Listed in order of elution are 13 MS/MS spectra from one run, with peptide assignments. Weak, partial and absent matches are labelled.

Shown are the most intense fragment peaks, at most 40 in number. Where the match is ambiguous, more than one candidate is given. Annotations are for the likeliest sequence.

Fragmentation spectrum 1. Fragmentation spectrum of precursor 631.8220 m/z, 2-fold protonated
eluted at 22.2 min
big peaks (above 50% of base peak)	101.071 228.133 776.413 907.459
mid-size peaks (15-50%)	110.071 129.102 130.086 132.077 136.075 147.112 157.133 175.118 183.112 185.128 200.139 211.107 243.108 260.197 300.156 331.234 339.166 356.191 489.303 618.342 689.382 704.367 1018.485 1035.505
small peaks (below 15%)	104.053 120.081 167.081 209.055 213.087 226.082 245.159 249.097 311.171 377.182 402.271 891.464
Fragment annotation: [(147.112, "y1"), (260.197, "y2"), (331.234, "y3"), (402.271, "y4"), (489.303, "y5"), (618.342, "y6"), (689.382, "y7"), (776.413, "y8"), (907.459, "y9"), (1035.505, "y10"), (228.133, "b2"), (356.191, "b3"), (129.102, "y1-H2O"), (130.086, "y1-NH3"), (1018.485, "y10-NH3"), (211.107, "b2-NH3"), (339.166, "b3-NH3"), (200.139, "a2"), (157.133, "int(AL-CO)"), (185.128, "int(AL)"), (243.108, "int(NQ)"), (101.071, "Imm-Q"), (104.053, "Imm-M")]
Top hit: INQMSAESAALK [firm]
Formula: C52H91N15O19S; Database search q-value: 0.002; Protein: EF-hand domain-containing protein (PCOR1329_LOCUS32870, A0ABN9SV38)

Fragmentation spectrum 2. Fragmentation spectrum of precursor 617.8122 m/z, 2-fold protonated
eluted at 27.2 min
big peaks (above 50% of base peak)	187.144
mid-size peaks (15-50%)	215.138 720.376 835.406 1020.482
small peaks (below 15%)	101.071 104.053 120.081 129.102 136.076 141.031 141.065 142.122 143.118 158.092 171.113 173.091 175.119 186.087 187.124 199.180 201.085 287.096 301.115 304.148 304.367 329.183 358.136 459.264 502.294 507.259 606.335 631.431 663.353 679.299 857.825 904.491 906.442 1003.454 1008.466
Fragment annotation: [(175.119, "y1"), (459.264, "y4"), (606.335, "y5"), (663.353, "y6"), (720.376, "y7"), (835.406, "y8"), (906.442, "y9"), (1020.482, "y10"), (215.138, "b2"), (329.183, "b3"), (158.092, "y1-NH3"), (1003.454, "y10-NH3"), (187.144, "a2"), (186.087, "int(NA)"), (301.115, "int(NAD)"), (358.136, "int(NADG)"), (120.081, "Imm-F")]
Top hit: TINADGGFGNIR [firm]
Formula: C52H83N17O18; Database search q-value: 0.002; Protein: Uncharacterized protein (PCOR1329_LOCUS66883, A0ABN9WJL4)

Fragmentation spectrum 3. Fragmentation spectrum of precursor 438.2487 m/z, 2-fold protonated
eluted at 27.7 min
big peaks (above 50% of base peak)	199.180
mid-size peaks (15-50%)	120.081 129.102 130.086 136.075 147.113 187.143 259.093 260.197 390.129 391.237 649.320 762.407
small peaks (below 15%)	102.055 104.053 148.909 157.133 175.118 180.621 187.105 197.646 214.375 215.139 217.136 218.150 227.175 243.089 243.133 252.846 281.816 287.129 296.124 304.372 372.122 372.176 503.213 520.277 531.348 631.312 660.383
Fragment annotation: [(147.113, "y1"), (260.197, "y2"), (391.237, "y3"), (520.277, "y4"), (649.320, "y5"), (762.407, "y6"), (227.175, "b2"), (129.102, "y1-H2O"), (130.086, "y1-NH3"), (631.312, "y5-H2O"), (199.180, "a2"), (215.139, "int(LE-CO)"), (243.133, "int(LE)"), (259.093, "int(EE)"), (372.176, "int(LEE)"), (503.213, "int(LEEM)"), (102.055, "Imm-E"), (104.053, "Imm-M")]
Top hit: LLEEMLK [tentative]; or LIEEMIK [tentative]
The I/L forms fit the peaks equally well.

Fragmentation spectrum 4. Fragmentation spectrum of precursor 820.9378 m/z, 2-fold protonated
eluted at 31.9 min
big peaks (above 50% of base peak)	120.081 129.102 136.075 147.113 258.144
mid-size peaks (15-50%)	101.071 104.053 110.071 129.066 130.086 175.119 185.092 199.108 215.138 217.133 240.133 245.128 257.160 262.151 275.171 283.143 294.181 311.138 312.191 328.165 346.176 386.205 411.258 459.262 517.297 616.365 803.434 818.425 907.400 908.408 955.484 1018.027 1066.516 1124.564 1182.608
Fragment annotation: [(147.113, "y1"), (818.425, "y7"), (955.484, "y8"), (1182.608, "y10"), (245.128, "b2"), (346.176, "b3"), (459.262, "b4"), (129.102, "y1-H2O"), (130.086, "y1-NH3"), (1066.516, "y9-NH3"), (328.165, "b3-H2O"), (217.133, "a2"), (294.181, "int(PTL-H2O)"), (312.191, "int(PTL)"), (411.258, "int(PTLV)"), (101.071, "Imm-Q"), (110.071, "Imm-H"), (120.081, "Imm-F")]
Top hit: FPTLVQHTDVLENK [good]
Formula: C74H117N19O23; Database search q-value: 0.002

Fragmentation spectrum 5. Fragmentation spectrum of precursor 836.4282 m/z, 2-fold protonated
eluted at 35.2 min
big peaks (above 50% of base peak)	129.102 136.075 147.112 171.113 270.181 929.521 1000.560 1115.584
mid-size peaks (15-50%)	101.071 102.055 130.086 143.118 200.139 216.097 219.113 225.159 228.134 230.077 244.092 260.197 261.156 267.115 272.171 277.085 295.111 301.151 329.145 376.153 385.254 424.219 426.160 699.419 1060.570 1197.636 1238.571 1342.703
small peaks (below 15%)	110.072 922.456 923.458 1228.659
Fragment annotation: [(147.112, "y1"), (260.197, "y2"), (1060.570, "y9"), (1197.636, "y10"), (277.085, "b2"), (376.153, "b3"), (129.102, "y1-H2O"), (130.086, "y1-NH3"), (101.071, "Imm-Q"), (102.055, "Imm-E"), (110.072, "Imm-H")]
Top hit: M[Oxidation]EVVHEAQMLEVLK [good]
Formula: C72H122N18O23S2; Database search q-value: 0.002; Protein: Phosphoglycerate dehydrogenase (PCOR1329_LOCUS42855, A0ABN9TVY6)
Apparently also in the isolation window: GGDVNIDAPGQYVLPR (2+), giving b3 230.077, y2 272.171, b4 329.145, y3 385.254, y8 929.521, y9 1000.560, y10 1115.584, y12 1342.703

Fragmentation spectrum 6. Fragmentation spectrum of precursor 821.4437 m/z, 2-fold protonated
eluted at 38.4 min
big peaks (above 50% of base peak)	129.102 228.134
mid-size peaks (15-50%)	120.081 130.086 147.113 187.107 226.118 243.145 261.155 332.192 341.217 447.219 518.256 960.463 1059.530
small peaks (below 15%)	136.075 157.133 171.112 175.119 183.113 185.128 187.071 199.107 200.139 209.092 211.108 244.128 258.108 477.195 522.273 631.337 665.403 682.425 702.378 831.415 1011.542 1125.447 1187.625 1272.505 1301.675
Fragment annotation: [(147.113, "y1"), (261.155, "y2"), (332.192, "y3"), (447.219, "y4"), (518.256, "y5"), (631.337, "y6"), (702.378, "y7"), (831.415, "y8"), (960.463, "y9"), (1059.530, "y10"), (1187.625, "y11"), (1301.675, "y12"), (228.134, "b2"), (341.217, "b3"), (682.425, "b6"), (1011.542, "b9"), (129.102, "y1-H2O"), (130.086, "y1-NH3"), (243.145, "y2-H2O"), (244.128, "y2-NH3"), (211.108, "b2-NH3"), (665.403, "b6-NH3"), (200.139, "a2"), (157.133, "int(AL-CO)"), (185.128, "int(AL)"), (187.071, "int(AD)"), (258.108, "int(ADA)")]
Top hit: LNLNKVEEALADANK [firm]
Formula: C70H120N20O25; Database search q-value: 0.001; Protein: Peptidylprolyl isomerase (PCOR1329_LOCUS24327, A0ABN9RYS9)

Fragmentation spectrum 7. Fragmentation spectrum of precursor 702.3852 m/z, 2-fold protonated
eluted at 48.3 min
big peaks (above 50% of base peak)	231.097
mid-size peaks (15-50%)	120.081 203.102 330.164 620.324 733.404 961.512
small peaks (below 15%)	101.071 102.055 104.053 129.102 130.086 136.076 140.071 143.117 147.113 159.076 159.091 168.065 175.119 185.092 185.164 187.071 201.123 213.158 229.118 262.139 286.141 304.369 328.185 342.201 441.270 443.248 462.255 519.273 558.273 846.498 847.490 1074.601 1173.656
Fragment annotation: [(147.113, "y1"), (262.139, "y2"), (462.255, "y4"), (519.273, "y5"), (620.324, "y6"), (733.404, "y7"), (846.498, "y8"), (961.512, "y9"), (1074.601, "y10"), (1173.656, "y11"), (231.097, "b2"), (330.164, "b3"), (443.248, "b4"), (558.273, "b5"), (129.102, "y1-H2O"), (130.086, "y1-NH3"), (203.102, "a2"), (159.076, "int(TG)"), (185.164, "int(VL-CO)"), (201.123, "int(SI)"), (213.158, "int(VL)"), (229.118, "int(EV)"), (328.185, "int(VLD)"), (342.201, "int(EVL)"), (441.270, "int(VLDI)"), (102.055, "Imm-E")]
Top hit: TEVLDIITGSIDK [firm]
Formula: C61H106N14O23; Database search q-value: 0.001

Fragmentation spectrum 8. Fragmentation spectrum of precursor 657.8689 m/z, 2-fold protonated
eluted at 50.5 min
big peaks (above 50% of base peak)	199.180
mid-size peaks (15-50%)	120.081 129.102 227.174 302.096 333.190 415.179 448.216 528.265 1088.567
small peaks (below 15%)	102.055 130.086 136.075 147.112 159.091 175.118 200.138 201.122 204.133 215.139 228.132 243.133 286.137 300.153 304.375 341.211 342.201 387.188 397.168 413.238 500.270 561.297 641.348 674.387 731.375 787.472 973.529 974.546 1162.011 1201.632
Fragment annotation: [(147.112, "y1"), (333.190, "y2"), (448.216, "y3"), (561.297, "y4"), (674.387, "y5"), (787.472, "y6"), (973.529, "y8"), (1088.567, "y9"), (1201.632, "y10"), (227.174, "b2"), (342.201, "b3"), (528.265, "b5"), (641.348, "b6"), (129.102, "y1-H2O"), (130.086, "y1-NH3"), (199.180, "a2"), (500.270, "a5"), (215.139, "int(EI-CO)"), (243.133, "int(EI)"), (286.137, "int(LDG)"), (300.153, "int(GEI)"), (302.096, "int(DGE)"), (413.238, "int(GEIL)"), (415.179, "int(LDGE)"), (102.055, "Imm-E"), (159.091, "Imm-W")]
Top hit: ILDGEILIDWK [firm]
Formula: C62H99N13O18; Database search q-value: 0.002; Protein: Uncharacterized protein (PCOR1329_LOCUS85276, A0ABN9YEX1)

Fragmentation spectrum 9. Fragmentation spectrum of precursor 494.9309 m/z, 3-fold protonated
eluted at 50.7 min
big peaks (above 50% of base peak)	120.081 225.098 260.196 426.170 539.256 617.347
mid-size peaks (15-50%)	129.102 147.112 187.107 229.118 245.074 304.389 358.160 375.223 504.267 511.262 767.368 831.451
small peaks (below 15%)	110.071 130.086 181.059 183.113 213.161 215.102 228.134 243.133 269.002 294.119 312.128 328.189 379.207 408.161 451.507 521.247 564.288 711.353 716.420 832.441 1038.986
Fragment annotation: [(147.112, "y1"), (260.196, "y2"), (375.223, "y3"), (504.267, "y4"), (617.347, "y5"), (716.420, "y6"), (831.451, "y7"), (225.098, "b2"), (312.128, "b3"), (426.170, "b5"), (539.256, "b6"), (767.368, "b8"), (129.102, "y1-H2O"), (130.086, "y1-NH3"), (294.119, "b3-H2O"), (408.161, "b5-H2O"), (521.247, "b6-H2O"), (511.262, "a6"), (187.107, "int(DV-CO)"), (213.161, "int(VL)"), (215.102, "int(DV)"), (228.134, "int(GGI)"), (229.118, "int(LD)"), (243.133, "int(LE)"), (245.074, "int(ED)"), (358.160, "int(LED)"), (110.071, "Imm-H")]
Top hit: SHSGGILDVLEDLK [firm]
Formula: C64H107N17O23; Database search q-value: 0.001; Protein: Uncharacterized protein (PCOR1329_LOCUS59304, A0ABN9VN08)

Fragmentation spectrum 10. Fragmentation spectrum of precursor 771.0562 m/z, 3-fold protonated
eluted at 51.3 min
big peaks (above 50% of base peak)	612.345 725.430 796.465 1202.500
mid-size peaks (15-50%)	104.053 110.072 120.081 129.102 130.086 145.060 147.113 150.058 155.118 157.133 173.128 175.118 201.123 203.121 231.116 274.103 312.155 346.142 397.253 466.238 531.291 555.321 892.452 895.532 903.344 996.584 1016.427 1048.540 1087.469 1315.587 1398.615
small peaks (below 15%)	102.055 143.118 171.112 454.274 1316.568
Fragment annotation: [(147.113, "y1"), (397.253, "y3"), (454.274, "y4"), (555.321, "y5"), (612.345, "y6"), (725.430, "y7"), (796.465, "y8"), (895.532, "y9"), (996.584, "y10"), (145.060, "b2"), (274.103, "b3"), (903.344, "b8"), (1016.427, "b9"), (1087.469, "b10"), (1202.500, "b11"), (1315.587, "b12"), (129.102, "y1-H2O"), (130.086, "y1-NH3"), (1398.615, "b13-H2O"), (143.118, "int(VA-CO)"), (171.112, "int(VA)"), (173.128, "int(TV-CO)"), (201.123, "int(TV)"), (102.055, "Imm-E"), (110.072, "Imm-H"), (120.081, "Imm-F")]
Top hit: SGETEDHFLADLTVALGTGHLK [firm]
Formula: C101H159N27O35; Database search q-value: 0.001; Protein: phosphopyruvate hydratase (PCOR1329_LOCUS19558, A0ABN9RDG4)

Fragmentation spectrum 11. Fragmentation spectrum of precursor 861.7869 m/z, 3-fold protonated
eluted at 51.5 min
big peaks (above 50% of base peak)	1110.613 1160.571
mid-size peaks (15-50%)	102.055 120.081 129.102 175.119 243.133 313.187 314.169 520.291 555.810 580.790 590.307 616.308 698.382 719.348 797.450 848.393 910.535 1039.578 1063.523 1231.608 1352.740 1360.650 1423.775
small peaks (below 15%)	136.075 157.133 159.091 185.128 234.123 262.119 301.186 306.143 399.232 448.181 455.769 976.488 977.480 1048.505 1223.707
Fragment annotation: [(175.119, "y1"), (590.307, "y6"), (719.348, "y7"), (848.393, "y8"), (976.488, "y9"), (1160.571, "y11"), (580.790, "y11++"), (1231.608, "y12"), (616.308, "y12++"), (1360.650, "y13"), (399.232, "b3"), (698.382, "b6"), (797.450, "b7"), (910.535, "b8"), (455.769, "b8++"), (1039.578, "b9"), (520.291, "b9++"), (1110.613, "b10"), (555.810, "b10++"), (1223.707, "b11"), (1352.740, "b12"), (1423.775, "b13"), (157.133, "int(AL-CO)"), (185.128, "int(AL)"), (243.133, "int(LE)"), (313.187, "int(P[Oxidation]AK)"), (314.169, "int(LEA)"), (102.055, "Imm-E")]
Top hit: RLELGEVLEALEAP[Oxidation]AKEEGAGVMR [firm]
Formula: C110H187N31O38S; Protein: EF-hand domain-containing protein (PCOR1329_LOCUS76909, A0ABN9XMU2)

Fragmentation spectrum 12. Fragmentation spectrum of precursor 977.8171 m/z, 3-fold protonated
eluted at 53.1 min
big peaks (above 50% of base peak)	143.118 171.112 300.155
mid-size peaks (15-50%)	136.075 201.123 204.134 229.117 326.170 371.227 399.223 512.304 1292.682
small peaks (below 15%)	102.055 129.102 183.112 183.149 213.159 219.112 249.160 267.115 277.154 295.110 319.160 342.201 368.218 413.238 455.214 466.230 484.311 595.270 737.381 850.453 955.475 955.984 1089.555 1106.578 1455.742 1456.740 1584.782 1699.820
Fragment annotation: [(204.134, "y2"), (319.160, "y3"), (466.230, "y4"), (595.270, "y5"), (1292.682, "y11"), (1455.742, "y12"), (1584.782, "y13"), (1699.820, "y14"), (955.475, "y16++"), (171.112, "b2"), (300.155, "b3"), (399.223, "b4"), (512.304, "b5"), (129.102, "y1-H2O"), (143.118, "a2"), (371.227, "a4"), (484.311, "a5"), (183.112, "int(TV-H2O)"), (201.123, "int(TV)"), (213.159, "int(VL)"), (229.117, "int(EV)"), (249.160, "int(LY-CO)"), (267.115, "int(YM-CO)"), (277.154, "int(LY)"), (295.110, "int(YM)"), (326.170, "int(DPI)"), (342.201, "int(LEV)"), (455.214, "int(PIDE)"), (102.055, "Imm-E"), (136.075, "Imm-Y"), (955.984, "y16++ iso1"), (1456.740, "y12 iso1")]
Top hit: GLEVLYMTDPIDEYTVQQLKEFDGK [firm]
Formula: C132H203N29O44S; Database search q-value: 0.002

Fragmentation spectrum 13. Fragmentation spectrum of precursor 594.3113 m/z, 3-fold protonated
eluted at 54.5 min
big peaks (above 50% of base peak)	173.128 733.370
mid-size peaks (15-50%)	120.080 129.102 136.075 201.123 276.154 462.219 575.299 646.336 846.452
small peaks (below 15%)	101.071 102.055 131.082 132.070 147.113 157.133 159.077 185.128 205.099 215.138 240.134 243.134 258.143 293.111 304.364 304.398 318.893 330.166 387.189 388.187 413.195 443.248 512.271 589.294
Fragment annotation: [(147.113, "y1"), (276.154, "y2"), (462.219, "y4"), (575.299, "y5"), (646.336, "y6"), (733.370, "y7"), (846.452, "y8"), (201.123, "b2"), (330.166, "b3"), (443.248, "b4"), (129.102, "y1-H2O"), (258.143, "y2-H2O"), (387.189, "y3-H2O"), (173.128, "a2"), (131.082, "int(SA-CO)"), (157.133, "int(AL-CO)"), (159.077, "int(SA)"), (185.128, "int(AL)"), (215.138, "int(EL-CO)"), (243.134, "int(EL)"), (293.111, "int(YE)"), (102.055, "Imm-E"), (136.075, "Imm-Y")]
Top hit: TVELYESLLSALGEEK [firm]
Formula: C79H129N17O29; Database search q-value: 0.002; Protein: GrpE protein homolog (PCOR1329_LOCUS52618, A0ABN9UXX8)

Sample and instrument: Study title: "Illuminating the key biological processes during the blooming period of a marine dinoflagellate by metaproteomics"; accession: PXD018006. Derived from Prorocentrum donghaiense. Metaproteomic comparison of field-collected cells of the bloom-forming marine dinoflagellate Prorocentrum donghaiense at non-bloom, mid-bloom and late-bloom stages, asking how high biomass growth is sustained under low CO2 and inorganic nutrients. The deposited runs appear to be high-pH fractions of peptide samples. Conditions of this sample: material: cells (field phytoplankton); setting: coastal sea, dinoflagellate bloom area; extract: tryptic peptides, high-pH reversed-phase fraction. Peptides were produced with trypsin as the protease. These are HCD spectra acquired on Q Exactive HF.